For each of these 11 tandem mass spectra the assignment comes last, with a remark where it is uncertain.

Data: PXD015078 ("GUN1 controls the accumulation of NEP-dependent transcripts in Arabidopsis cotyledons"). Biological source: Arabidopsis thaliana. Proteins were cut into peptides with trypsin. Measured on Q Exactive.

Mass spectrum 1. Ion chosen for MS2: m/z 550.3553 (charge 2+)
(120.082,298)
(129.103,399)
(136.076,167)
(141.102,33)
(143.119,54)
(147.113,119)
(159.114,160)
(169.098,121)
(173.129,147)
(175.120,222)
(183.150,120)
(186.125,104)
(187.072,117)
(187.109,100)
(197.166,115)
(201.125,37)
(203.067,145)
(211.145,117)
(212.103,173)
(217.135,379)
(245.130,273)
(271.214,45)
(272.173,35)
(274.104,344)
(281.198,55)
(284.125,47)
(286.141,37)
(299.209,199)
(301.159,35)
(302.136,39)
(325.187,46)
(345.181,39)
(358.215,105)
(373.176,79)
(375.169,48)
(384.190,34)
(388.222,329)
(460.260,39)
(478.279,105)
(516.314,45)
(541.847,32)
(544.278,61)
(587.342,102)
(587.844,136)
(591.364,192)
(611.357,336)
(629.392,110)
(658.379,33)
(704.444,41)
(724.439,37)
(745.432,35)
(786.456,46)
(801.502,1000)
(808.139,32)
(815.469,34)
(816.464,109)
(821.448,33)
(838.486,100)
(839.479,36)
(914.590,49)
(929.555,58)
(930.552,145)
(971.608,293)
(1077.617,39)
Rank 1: KGLPILGVFR
Probability: 0.99
Calculated monoisotopic mass: 1098.6913 Da
Precursor mass error: +4.3 ppm
Bond coverage: 7 of 9
Order taken from the database: G7-F9
Peak labels: 120.08 (imm F), 169.10 (b2-NH3), 175.12 (y1), 186.13 (b2), 271.21 (a3), 281.20 (b3-H2O), 299.21 (b3), 478.28 (y4), 541.85 (prec-NH3++), 591.36 (y5), 704.44 (y6), 801.50 (y7), 914.59 (y8), 971.61 (y9)

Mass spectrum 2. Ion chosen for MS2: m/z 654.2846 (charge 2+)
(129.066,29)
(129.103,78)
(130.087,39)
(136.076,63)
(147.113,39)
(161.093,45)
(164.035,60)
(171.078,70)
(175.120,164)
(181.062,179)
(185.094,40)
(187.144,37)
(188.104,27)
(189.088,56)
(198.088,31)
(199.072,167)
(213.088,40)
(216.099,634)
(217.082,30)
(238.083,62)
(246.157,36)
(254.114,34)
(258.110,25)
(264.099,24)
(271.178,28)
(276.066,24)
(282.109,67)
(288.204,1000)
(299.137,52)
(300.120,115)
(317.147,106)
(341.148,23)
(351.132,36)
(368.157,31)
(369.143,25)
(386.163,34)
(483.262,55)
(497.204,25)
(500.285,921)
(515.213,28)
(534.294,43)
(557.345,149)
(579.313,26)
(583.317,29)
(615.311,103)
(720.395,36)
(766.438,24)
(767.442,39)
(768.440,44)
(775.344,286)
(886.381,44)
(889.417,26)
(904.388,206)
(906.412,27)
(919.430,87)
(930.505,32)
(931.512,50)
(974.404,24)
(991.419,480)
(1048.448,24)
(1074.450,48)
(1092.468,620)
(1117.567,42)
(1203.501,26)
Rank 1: SQTSEC[Carbamidomethyl]DPDLR
Probability: 0.99
Calculated monoisotopic mass: 1306.5459 Da
Precursor mass error: +6.7 ppm
Bond coverage: 8 of 10
Order taken from the database: S1-Q2, P8-D9
Peak labels: 161.09 (internal TS-CO), 171.08 (internal TS-H2O), 175.12 (y1), 185.09 (internal DP-CO), 188.10 (a2), 189.09 (internal TS), 198.09 (b2-H2O), 199.07 (b2-NH3), 213.09 (internal DP), 216.10 (b2), 217.08 (internal SE), 271.18 (y2-NH3), 276.07 (internal C[Carbamidomethyl]D), 288.20 (y2), 299.14 (b3-H2O), 300.12 (b3-NH3), 317.15 (b3), 483.26 (y4-NH3), 500.29 (y4), 515.21 (b5-H2O), 615.31 (y5), 775.34 (y6), 886.38 (y7-H2O), 904.39 (y7), 991.42 (y8), 1074.45 (y9-H2O), 1092.47 (y9), 1203.50 (y10-NH3)

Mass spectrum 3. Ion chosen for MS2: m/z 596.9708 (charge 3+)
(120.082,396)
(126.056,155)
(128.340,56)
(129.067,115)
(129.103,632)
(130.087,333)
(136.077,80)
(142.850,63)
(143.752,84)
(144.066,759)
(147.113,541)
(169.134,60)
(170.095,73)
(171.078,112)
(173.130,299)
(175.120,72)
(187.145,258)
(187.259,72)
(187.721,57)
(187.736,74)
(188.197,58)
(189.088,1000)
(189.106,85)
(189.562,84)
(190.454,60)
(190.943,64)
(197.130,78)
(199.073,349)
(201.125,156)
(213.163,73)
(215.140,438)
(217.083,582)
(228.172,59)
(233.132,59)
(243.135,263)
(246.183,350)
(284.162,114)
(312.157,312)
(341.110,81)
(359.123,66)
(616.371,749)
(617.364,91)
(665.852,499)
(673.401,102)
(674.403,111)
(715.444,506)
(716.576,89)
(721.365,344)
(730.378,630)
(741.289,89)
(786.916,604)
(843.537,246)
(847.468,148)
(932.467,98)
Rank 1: DTLENDEEKVGAEIVK
Probability: 0.99
Calculated monoisotopic mass: 1787.8789 Da
Precursor mass error: +6.5 ppm
Bond coverage: 8 of 15
Order taken from the database: D1-T2, N5-E8, G11-I14
Peak labels: 129.07 (internal GA), 129.10 (y1-H2O), 130.09 (y1-NH3), 147.11 (y1), 187.15 (internal TL-CO), 189.09 (a2), 197.13 (internal TL-H2O), 199.07 (b2-H2O), 213.16 (internal IV), 215.14 (internal TL), 217.08 (b2), 228.17 (y2-H2O), 243.14 (internal LE), 246.18 (y2), 312.16 (b3-H2O), 341.11 (internal END-H2O), 359.12 (internal END), 616.37 (y6), 665.85 (y12++), 715.44 (y7), 721.37 (y13-H2O++), 730.38 (y13++), 786.92 (y14++), 843.54 (y8)

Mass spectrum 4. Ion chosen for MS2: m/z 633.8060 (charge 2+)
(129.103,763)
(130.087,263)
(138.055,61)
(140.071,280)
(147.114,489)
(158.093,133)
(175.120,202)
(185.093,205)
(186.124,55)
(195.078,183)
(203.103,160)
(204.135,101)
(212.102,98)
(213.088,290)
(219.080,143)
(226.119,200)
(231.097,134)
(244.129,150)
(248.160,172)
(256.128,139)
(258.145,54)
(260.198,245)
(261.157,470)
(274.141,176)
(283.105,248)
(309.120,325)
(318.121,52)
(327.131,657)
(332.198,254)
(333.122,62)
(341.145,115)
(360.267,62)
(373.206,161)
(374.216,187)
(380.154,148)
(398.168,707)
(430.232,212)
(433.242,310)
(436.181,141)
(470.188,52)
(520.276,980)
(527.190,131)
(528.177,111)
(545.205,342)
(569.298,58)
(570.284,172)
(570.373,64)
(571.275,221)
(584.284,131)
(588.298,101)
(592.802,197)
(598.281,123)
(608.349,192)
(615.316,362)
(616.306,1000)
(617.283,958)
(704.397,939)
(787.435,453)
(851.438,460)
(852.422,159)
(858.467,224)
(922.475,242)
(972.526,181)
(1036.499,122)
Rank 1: ETNAM[Oxidation]ALSTANK
Probability: 0.99
Calculated monoisotopic mass: 1265.5922 Da
Precursor mass error: +4.2 ppm
Bond coverage: 9 of 11
Order taken from the database: E1-T2, A6-L7
Peak labels: 129.10 (y1-H2O), 130.09 (y1-NH3), 147.11 (y1), 203.10 (a2), 213.09 (b2-H2O), 219.08 (internal AM[Oxidation]), 231.10 (b2), 244.13 (y2-NH3), 261.16 (y2), 327.13 (b3-H2O), 332.20 (y3), 333.12 (internal NAM[Oxidation]), 398.17 (b4-H2O), 433.24 (y4), 520.28 (y5), 545.21 (b5-H2O), 704.40 (y7), 787.44 (y8-CH4SO), 851.44 (y8), 858.47 (y9-CH4SO), 922.48 (y9), 1036.50 (y10)

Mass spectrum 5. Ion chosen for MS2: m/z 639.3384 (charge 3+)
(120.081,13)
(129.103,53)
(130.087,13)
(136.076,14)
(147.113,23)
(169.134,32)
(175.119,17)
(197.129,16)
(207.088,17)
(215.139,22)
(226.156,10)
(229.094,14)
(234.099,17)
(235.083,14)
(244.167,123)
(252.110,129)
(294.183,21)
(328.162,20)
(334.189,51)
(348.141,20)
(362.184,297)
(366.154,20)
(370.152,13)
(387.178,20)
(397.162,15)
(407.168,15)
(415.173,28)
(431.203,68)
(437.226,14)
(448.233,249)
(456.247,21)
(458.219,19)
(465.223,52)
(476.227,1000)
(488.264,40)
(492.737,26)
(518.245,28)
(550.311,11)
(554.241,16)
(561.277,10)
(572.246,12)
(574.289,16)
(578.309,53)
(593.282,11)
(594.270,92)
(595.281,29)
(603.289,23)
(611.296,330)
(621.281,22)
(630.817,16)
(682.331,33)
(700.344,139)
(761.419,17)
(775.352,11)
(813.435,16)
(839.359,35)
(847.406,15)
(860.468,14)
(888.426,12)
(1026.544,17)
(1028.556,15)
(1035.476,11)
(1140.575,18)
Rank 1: KAEEVTETPAVVEEEKK
Probability: 0.90
Calculated monoisotopic mass: 1914.9786 Da
Precursor mass error: +7.7 ppm
Bond coverage: 5 of 16
Order taken from the database: K1-E4, V5-T8, P9-A10, V12-K16
Peak labels: 129.10 (y1-H2O), 130.09 (y1-NH3), 147.11 (y1), 458.22 (b4), 578.31 (b11++), 761.42 (y6), 860.47 (y7), 888.43 (b8), 1028.56 (y9)

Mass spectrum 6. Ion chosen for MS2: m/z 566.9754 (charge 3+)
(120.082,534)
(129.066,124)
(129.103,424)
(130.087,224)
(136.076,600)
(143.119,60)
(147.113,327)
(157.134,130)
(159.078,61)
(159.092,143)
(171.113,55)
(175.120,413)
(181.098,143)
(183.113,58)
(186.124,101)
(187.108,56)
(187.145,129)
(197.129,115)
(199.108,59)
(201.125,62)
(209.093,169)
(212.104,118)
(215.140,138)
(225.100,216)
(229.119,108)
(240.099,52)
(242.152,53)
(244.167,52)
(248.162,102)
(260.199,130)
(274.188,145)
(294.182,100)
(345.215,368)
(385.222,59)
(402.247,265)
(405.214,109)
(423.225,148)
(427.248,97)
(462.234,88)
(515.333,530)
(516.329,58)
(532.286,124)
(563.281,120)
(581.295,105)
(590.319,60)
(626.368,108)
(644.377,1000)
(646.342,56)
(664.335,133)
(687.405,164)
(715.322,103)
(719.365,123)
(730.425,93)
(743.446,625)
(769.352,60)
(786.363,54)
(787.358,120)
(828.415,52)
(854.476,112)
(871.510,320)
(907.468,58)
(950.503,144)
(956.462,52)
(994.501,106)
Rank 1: EPLTGTTQQVEIQVR
Probability: 0.99
Calculated monoisotopic mass: 1697.8948 Da
Precursor mass error: +5.6 ppm
Bond coverage: 7 of 14
Order taken from the database: E1-Q8
Peak labels: 175.12 (y1), 199.11 (a2), 209.09 (b2-H2O), 274.19 (y2), 385.22 (y3-NH3), 402.25 (y3), 423.23 (b4-H2O), 427.25 (y7-H2O++), 515.33 (y4), 581.30 (b6-H2O), 626.37 (y5-H2O), 644.38 (y5), 743.45 (y6), 828.42 (b8), 854.48 (y7-NH3), 871.51 (y7)

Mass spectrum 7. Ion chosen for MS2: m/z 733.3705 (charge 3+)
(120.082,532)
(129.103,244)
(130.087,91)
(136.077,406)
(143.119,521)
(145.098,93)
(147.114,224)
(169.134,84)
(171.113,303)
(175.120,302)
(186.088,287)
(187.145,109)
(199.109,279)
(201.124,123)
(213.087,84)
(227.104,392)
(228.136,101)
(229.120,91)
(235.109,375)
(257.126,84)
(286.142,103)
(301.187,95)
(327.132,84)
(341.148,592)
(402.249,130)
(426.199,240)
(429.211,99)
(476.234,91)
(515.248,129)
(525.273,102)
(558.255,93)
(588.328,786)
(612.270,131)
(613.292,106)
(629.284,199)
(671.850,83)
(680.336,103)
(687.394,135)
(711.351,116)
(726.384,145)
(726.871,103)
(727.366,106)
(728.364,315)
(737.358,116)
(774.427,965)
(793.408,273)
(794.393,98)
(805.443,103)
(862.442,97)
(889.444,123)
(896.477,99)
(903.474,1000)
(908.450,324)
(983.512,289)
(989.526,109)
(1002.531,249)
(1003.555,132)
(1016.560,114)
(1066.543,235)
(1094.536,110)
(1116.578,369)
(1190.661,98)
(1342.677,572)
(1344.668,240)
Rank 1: AVDSAANVQPENVESVWNLR
Probability: 0.99
Calculated monoisotopic mass: 2197.0764 Da
Precursor mass error: +6.1 ppm
Bond coverage: 14 of 19
Order taken from the database: A1-V2, S4-A6, P10-E11, N18-L19
Peak labels: 143.12 (a2), 171.11 (b2), 175.12 (y1), 186.09 (internal AN), 199.11 (internal PE-CO), 201.12 (internal VE-CO), 227.10 (internal PE), 228.14 (internal VQ), 229.12 (internal VE), 257.13 (internal AAN), 286.14 (b3), 341.15 (internal PEN), 402.25 (y3), 426.20 (b5-H2O), 515.25 (b6), 588.33 (y4), 612.27 (b7-NH3), 629.28 (b7), 671.85 (y11++), 687.39 (y5), 726.87 (y12-H2O++), 727.37 (prec-H2O+++), 728.36 (b8), 774.43 (y6), 903.47 (y7), 1002.53 (y8), 1116.58 (y9), 1342.68 (y11)

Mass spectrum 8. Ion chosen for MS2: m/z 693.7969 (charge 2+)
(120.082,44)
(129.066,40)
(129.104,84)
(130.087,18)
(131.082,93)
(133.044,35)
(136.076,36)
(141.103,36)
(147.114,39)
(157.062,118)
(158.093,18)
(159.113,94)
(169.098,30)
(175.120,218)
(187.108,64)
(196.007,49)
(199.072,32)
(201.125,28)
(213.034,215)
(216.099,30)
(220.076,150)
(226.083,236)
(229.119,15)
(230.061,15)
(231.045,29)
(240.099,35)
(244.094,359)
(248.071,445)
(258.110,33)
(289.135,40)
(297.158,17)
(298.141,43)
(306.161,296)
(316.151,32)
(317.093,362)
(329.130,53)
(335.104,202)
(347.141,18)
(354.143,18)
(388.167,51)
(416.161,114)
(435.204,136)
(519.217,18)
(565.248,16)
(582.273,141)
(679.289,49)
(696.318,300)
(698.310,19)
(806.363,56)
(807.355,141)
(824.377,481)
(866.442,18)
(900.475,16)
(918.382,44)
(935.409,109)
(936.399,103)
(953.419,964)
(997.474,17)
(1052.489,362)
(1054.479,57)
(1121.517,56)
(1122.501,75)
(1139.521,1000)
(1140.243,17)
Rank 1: SC[Carbamidomethyl]SVEQNFEMR
Probability: 0.99
Calculated monoisotopic mass: 1385.5704 Da
Precursor mass error: +6.4 ppm
Bond coverage: 9 of 10
Order taken from the database: S1-C2
Peak labels: 120.08 (imm F), 133.04 (imm C(cam)), 158.09 (y1-NH3), 159.11 (internal SV-CO), 169.10 (internal SV-H2O), 175.12 (y1), 187.11 (internal SV), 201.13 (internal VE-CO), 220.08 (a2), 229.12 (internal VE), 230.06 (b2-H2O), 240.10 (internal EQ-H2O), 248.07 (b2), 258.11 (internal EQ), 289.14 (y2-NH3), 298.14 (internal SVE-H2O), 306.16 (y2), 316.15 (internal SVE), 317.09 (b3-H2O), 329.13 (internal C[Carbamidomethyl]SV-H2O), 335.10 (b3), 347.14 (internal C[Carbamidomethyl]SV), 416.16 (b4-H2O), 435.20 (y3), 565.25 (y4-NH3), 582.27 (y4), 679.29 (y5-NH3), 696.32 (y5), 806.36 (y6-H2O), 807.36 (y6-NH3), 824.38 (y6), 935.41 (y7-H2O), 936.40 (y7-NH3), 953.42 (y7), 1052.49 (y8), 1121.52 (y9-H2O), 1122.50 (y9-NH3), 1139.52 (y9)

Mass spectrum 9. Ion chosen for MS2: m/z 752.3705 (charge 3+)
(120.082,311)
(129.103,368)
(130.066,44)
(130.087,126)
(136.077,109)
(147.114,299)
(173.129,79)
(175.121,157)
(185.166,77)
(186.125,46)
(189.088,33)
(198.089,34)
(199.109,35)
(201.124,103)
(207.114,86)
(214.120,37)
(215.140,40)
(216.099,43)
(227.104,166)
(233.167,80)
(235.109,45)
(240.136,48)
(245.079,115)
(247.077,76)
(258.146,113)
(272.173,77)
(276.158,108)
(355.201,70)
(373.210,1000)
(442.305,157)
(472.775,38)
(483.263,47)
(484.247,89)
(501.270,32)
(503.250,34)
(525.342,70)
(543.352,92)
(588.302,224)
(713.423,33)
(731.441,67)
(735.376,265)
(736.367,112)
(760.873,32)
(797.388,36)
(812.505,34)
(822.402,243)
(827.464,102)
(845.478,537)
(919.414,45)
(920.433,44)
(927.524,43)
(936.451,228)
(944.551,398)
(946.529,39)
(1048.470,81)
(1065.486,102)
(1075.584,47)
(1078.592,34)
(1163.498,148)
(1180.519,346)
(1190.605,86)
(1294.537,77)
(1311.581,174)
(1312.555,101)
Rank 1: KTVLTSTNVMDENSFSQPEK
Probability: 0.99
Calculated monoisotopic mass: 2254.0787 Da
Precursor mass error: +4.8 ppm
Bond coverage: 15 of 19
Order taken from the database: K1-L4, S6-T7
Peak labels: 120.08 (imm F), 129.10 (y1-H2O), 130.07 (y2-NH3++), 130.09 (y1-NH3), 147.11 (y1), 173.13 (internal TV-CO), 186.13 (internal NV-CO), 189.09 (internal TS), 198.09 (internal TN-H2O), 199.11 (internal PE-CO), 201.12 (internal TV), 207.11 (internal SF-CO), 214.12 (internal NV), 215.14 (internal LT), 216.10 (internal TN), 227.10 (internal PE), 235.11 (internal SF), 245.08 (internal DE), 247.08 (internal MD), 258.15 (y2-H2O), 276.16 (y2), 355.20 (y3-H2O), 373.21 (y3), 442.31 (b4), 472.78 (b9++), 483.26 (y4-H2O), 484.25 (y4-NH3), 501.27 (y4), 525.34 (b5-H2O), 543.35 (b5), 588.30 (y5), 713.42 (b7-H2O), 731.44 (b7), 735.38 (y6), 760.87 (b14++), 822.40 (y7), 827.46 (b8-H2O), 845.48 (b8), 919.41 (y8-NH3), 927.52 (b9-NH3), 936.45 (y8), 944.55 (b9), 1048.47 (y9-NH3), 1065.49 (y9), 1075.58 (b10), 1163.50 (y10-NH3), 1180.52 (y10), 1190.61 (b11), 1294.54 (y11-NH3), 1311.58 (y11)

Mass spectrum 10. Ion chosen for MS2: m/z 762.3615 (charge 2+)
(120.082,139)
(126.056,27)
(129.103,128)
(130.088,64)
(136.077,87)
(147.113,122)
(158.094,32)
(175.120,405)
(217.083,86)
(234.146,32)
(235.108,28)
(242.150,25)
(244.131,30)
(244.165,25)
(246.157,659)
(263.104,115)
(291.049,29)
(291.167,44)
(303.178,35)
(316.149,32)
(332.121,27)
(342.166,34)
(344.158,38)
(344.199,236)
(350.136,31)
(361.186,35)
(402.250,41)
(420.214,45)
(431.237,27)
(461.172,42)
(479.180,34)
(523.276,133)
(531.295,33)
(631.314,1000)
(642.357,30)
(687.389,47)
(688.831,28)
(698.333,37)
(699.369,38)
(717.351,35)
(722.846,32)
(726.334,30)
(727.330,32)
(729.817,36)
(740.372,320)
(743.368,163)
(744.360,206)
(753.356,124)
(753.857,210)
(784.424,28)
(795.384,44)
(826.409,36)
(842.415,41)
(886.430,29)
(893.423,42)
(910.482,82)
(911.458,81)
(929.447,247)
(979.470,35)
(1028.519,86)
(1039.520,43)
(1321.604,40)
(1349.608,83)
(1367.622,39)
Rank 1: FDSEVSGDREVQR
Probability: 0.99
Calculated monoisotopic mass: 1522.7012 Da
Precursor mass error: +4.8 ppm
Bond coverage: 9 of 12
Order taken from the database: V5-D8
Peak labels: 120.08 (imm F), 158.09 (y1-NH3), 175.12 (y1), 217.08 (internal SE), 235.11 (a2), 244.13 (internal VSG), 263.10 (b2), 303.18 (y2), 332.12 (b3-H2O), 350.14 (b3), 402.25 (y3), 461.17 (b4-H2O), 479.18 (b4), 523.28 (y9++), 531.30 (y4), 631.31 (y11++), 687.39 (y5), 688.83 (y12++), 753.36 (prec-H2O++), 753.86 (prec-NH3++), 842.42 (y7-NH3), 929.45 (y8-NH3), 1028.52 (y9-NH3), 1321.60 (a12), 1349.61 (b12)

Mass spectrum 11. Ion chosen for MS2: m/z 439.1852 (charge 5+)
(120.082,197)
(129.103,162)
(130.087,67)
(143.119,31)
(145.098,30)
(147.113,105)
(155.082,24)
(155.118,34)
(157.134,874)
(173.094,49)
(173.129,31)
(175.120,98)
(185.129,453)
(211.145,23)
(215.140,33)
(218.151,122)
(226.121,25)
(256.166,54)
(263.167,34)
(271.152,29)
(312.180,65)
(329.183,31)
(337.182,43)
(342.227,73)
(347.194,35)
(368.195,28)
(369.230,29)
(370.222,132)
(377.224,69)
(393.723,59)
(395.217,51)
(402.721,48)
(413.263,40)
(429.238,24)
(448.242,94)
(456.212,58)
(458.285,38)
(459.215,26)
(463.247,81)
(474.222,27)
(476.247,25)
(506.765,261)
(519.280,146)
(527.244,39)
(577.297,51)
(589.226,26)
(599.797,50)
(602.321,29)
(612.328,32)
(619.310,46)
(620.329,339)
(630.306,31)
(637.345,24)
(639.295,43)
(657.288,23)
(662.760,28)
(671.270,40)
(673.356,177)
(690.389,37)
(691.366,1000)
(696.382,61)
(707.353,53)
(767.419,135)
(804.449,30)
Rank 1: C[Carbamidomethyl]AHHNNHHEGFMNFM[Oxidation]HR
Probability: 0.70
Runners-up: C[Carbamidomethyl]AHHNNHHEGFM[Oxidation]NFMHR (prob. 0.20)
Peak labels, taking the likeliest candidate: 120.08 (imm F), 175.12 (y1), 312.18 (y2), 395.22 (y3-CH4SO), 459.22 (y3), 589.23 (b10-NH3++), 662.76 (b11-NH3++), 671.27 (b11++)